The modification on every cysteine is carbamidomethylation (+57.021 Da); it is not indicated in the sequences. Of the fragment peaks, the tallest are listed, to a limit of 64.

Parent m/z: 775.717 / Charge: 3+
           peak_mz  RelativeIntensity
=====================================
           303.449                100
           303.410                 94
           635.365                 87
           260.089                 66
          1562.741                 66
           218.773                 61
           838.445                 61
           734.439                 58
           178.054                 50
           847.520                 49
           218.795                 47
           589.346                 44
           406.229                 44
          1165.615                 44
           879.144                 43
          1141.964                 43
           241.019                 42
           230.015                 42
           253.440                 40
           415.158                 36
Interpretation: DGSLNYIEENDEVLVAGFGRK
Match confidence: good
Mods: none; Monoisotopic mass: 2324.1285 Da; From protein: Small ribosomal subunit protein uS12 (Dvir\GJ22302, B4LLE1); Organism: Drosophila virilis
Peaks accounted for:
635.37 y6
734.44 y7
847.52 y8
838.45 y15^2+
260.09 b3

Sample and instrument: Organism(s): Drosophila virilis. Experimental condition: treatment: FLAG-only control pull-down; extract: anti-FLAG affinity purification, on-bead tryptic digest. Digestion: trypsin. Spectra were acquired by HCD fragmentation; the instrument was Q Exactive HF.